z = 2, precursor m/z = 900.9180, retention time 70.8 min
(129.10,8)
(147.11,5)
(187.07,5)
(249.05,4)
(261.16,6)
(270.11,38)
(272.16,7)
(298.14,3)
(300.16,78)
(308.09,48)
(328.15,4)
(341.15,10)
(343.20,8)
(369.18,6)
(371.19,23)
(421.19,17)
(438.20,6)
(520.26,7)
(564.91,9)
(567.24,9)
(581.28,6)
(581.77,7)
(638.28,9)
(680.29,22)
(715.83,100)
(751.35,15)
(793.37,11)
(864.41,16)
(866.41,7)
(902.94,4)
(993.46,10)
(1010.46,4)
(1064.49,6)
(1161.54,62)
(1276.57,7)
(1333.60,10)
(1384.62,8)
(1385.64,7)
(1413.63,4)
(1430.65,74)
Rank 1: ADLAPGDPAEALC[Carbamidomethyl]VC[Carbamidomethyl]NK
Assignment confidence: almost certain
Modified residues: carbamidomethylation on C13 and carbamidomethylation on C15
Error: +1.8 ppm
Share of listed intensity explained: 85%
Bonds covered: 15 of 16
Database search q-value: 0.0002
Observed mass: 1799.821 Da
Peak annotations:
129.10 → y1-H2O
147.11 → y1
187.07 → b2
261.16 → y2
270.11 → internal PGD
272.16 → a3
298.14 → internal PAE
300.16 → b3
341.15 → internal APGD
343.20 → a4
369.18 → internal PAEA
371.19 → b4
421.19 → y3
438.20 → internal PGDPA
520.26 → y4
567.24 → internal PGDPAE
581.28 → y10++
581.77 → y10++ isotope
680.29 → y5
715.83 → y13++
751.35 → y14++
793.37 → y6
864.41 → y7
993.46 → y8
1064.49 → y9
1161.54 → y10
1276.57 → y11
1333.60 → y12
1413.63 → y13-NH3
1430.65 → y13

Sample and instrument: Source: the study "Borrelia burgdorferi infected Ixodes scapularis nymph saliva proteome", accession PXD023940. Conditions of this sample: organism: Ixodes scapularis; material: saliva. Digestion was done with trypsin. Data were collected on Q Exactive.